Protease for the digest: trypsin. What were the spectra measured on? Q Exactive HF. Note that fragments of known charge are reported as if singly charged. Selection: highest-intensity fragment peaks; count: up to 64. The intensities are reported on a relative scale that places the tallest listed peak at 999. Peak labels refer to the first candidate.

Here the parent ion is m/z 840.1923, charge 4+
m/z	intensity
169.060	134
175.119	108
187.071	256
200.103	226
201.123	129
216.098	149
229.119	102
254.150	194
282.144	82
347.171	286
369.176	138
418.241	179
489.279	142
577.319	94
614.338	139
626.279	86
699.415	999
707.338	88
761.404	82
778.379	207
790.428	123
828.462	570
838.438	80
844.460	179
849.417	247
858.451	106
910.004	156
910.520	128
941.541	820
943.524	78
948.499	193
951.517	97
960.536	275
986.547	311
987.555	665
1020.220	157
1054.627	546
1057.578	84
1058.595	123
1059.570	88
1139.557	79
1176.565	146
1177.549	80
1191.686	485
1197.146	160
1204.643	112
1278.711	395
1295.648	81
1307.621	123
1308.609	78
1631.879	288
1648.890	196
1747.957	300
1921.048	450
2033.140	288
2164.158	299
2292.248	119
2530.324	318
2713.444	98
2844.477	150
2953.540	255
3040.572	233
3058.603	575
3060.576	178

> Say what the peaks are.
m/z 175.119: y1+ +R
m/z 418.241: y4+ +TAA
m/z 489.279: y5+ +A
m/z 699.415: y7+ +PL
m/z 828.462: y8+ +E
m/z 941.541: y9+ +I
m/z 1054.627: y10+ +L
m/z 1191.686: y11+ +H
m/z 1278.711: y12+ +S
m/z 1648.890: y15+ +QEI
m/z 1747.957: y16+ +V
m/z 910.004: y17++ +A
m/z 960.536: y18++ +T
m/z 2033.140: y19+ +L
m/z 2164.158: y20+ +M
m/z 2292.248: y21+ +Q
m/z 1197.146: y22++ +T
m/z 948.499: y26+++
m/z 3058.603: y28+ +SQ
m/z 1020.220: y28+++
m/z 187.071: b2+ +EG
m/z 2530.324: b23+
m/z 1631.879: y15-NH3+
m/z 951.517: y18-H2O++
m/z 2953.540: y27-H2O+
m/z 3040.572: y28-H2O+
m/z 169.060: b2-H2O+
m/z 282.144: b3-H2O+
m/z 369.176: b4-H2O+
m/z 626.279: b6-H2O+
m/z 1176.565: b11-H2O+
m/z 1177.549: b11-NH3+
m/z 1307.621: b12-H2O+
m/z 1308.609: b12-NH3+
m/z 201.123: int. IS
m/z 216.098: int. SQ

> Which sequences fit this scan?
EGISQEALHTQMLTAVQEISHLIEPLATAAR (prob. 99%)

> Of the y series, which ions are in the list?
y1, y4, y5, y7, y8, y9, y10, y11, y12, y15, y16, y17, y18, y19, y20, y21, y22, y26 and y28.

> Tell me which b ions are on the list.
b2 and b23.